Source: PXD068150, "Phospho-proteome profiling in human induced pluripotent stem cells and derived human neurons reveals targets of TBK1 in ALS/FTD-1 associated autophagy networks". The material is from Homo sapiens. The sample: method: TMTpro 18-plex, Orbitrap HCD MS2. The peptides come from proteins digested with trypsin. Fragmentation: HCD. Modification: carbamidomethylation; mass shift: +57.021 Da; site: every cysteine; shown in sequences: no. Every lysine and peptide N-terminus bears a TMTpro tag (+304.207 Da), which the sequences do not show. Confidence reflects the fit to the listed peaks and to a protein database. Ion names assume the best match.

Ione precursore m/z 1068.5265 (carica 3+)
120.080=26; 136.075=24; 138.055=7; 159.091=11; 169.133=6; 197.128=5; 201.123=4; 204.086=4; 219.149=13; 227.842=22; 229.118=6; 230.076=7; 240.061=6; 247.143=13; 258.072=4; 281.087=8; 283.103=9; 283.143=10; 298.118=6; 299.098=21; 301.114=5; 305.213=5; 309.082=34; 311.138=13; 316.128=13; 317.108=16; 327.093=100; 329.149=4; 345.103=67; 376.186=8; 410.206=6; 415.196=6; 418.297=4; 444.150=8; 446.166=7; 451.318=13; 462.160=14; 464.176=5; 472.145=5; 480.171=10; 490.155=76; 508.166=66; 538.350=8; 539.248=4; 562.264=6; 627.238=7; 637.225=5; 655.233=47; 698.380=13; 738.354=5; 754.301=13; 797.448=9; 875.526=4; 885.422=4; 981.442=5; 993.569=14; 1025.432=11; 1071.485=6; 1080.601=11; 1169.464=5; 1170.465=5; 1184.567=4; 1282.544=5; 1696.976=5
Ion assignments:
- 451.318: y1
- 538.350: y2
- 698.380: y3
- 797.448: y4
- 993.569: y6
- 1080.601: y7
- 1169.464: b7
- 1282.544: b8
- 738.354: b4-H3PO4
- 885.422: b5-H3PO4
- 1071.485: b7-H3PO4
- 1184.567: b8-H3PO4
- 120.080: F immonium
- 305.213: intact tag
- 1170.465: b7 13C
Peptide candidates: {"S[Phospho]CFGFEGLLGAEDLSGVSPVVCSK": "90%"}
Chemical formula: C125[13C]14H222N29[15N]4O46PS2; Theoretical neutral mass: 3202.5577 Da; Precursor mass error: -0.0 ppm; Share of listed intensity explained: 15%; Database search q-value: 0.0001; From protein: Sororin (CDCA5, Q96FF9); Location: 164-187; Species: Homo sapiens; Observed mass: 3202.558 Da; Residues whose order the peaks leave open: S1-G7, L9-V17, P19-V20